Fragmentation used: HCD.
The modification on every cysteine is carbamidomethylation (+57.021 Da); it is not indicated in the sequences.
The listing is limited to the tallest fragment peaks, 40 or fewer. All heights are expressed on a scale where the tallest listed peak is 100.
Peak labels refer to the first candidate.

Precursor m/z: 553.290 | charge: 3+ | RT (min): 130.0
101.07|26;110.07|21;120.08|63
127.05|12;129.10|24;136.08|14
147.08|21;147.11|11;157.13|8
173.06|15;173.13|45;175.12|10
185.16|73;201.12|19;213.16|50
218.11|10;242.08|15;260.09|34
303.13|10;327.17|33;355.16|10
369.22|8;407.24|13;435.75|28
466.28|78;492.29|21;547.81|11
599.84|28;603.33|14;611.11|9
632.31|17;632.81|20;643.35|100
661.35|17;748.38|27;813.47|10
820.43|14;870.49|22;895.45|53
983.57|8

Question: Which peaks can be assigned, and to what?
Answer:
  175.12 y1 +R
  369.22 y3 +PP
  466.28 y4 +P
  603.33 y5 +H
  813.47 y7 +PI
  407.24 y7++
  870.49 y8 +G
  435.75 y8++
  983.57 y9 +L
  492.29 y9++
  599.84 y11++ +SQ
  643.35 y12++ +S
  173.06 b2 +GD
  260.09 b3 +S
  547.81 y10-NH3++
  242.08 b3-H2O
  355.16 b4-H2O
  173.13 int SI-CO
  201.12 int SI
  303.13 int SSQ
  101.07 immonium Q
  110.07 immonium H

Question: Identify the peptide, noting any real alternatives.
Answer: GDSISSQLGPIHPPPR
Estimated probability: 99%
Lower-ranked matches: none in contention

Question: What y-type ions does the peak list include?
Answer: y1, y3, y4, y5, y7, y8, y9, y11 and y12.

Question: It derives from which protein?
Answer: Far upstream element-binding protein 2 (KHSRP, Q92945), residues 127 to 142.

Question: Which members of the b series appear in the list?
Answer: b2 and b3.

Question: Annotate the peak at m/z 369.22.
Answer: The m/z 369.22 peak is y3, meaning the last 3 residues (PPR), charge 1+.